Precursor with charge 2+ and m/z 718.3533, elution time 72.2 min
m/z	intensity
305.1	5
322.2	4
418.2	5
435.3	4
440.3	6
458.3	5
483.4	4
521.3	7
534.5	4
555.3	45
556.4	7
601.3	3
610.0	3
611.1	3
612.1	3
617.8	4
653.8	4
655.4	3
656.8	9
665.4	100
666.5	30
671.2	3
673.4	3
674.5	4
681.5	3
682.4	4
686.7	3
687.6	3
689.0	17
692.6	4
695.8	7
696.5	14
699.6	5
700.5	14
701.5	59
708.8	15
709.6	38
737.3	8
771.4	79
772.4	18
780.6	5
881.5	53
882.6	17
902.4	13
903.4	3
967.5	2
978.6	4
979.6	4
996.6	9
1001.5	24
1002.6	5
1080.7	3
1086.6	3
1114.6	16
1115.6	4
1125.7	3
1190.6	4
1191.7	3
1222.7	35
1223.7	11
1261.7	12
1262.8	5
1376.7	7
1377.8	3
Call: [Carbamidomethyl]-RPEDTDMVIFR (85%)
Modified residues: carbamidomethylation on the N-terminus | Theoretical neutral mass: 1434.6925 Da | Mass error: -0.3 ppm | Share of listed intensity explained: 70% | Bond coverage: 10 of 10 | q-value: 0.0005 | From protein: Isocitrate dehydrogenase [NADP] (icd, P39126) | Protein positions: 134-144 | Protein's organism: Bacillus subtilis | Precursor neutral mass: 1434.692 Da | Residues the ladder does not order: none
Matched peaks:
mz,ion
665.4,y5+
771.4,b6+
881.5,y7+
555.3,b4+
709.6,prec-H2O++
1222.7,y10+
666.5,y5+ isotope
1001.5,b8+
772.4,b6+ isotope
882.6,y7+ isotope
1114.6,b9+
902.4,b7+
1261.7,b10+
1223.7,y10+ isotope
996.6,y8+
556.4,b4+ isotope
440.3,b3+
1002.6,b8+ isotope
1262.8,b10+ isotope
780.6,y6+
305.1,y2-NH3+
1115.6,b9+ isotope
978.6,y8-H2O+
435.3,y3+
534.5,y4+
322.2,y2+
1086.6,a9+
1125.7,y9+
903.4,b7+ isotope

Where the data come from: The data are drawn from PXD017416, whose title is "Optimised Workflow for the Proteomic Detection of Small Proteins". Species of origin: Bacillus subtilis subsp. subtilis str. 168. Sample details: strain: 168 trp+; material: cells; extract: trypsin digest; method: LTQ Orbitrap Elite, CID. The digestion used trypsin. Fragmentation | CID. The fragment scans are low resolution (about ±0.5 m/z).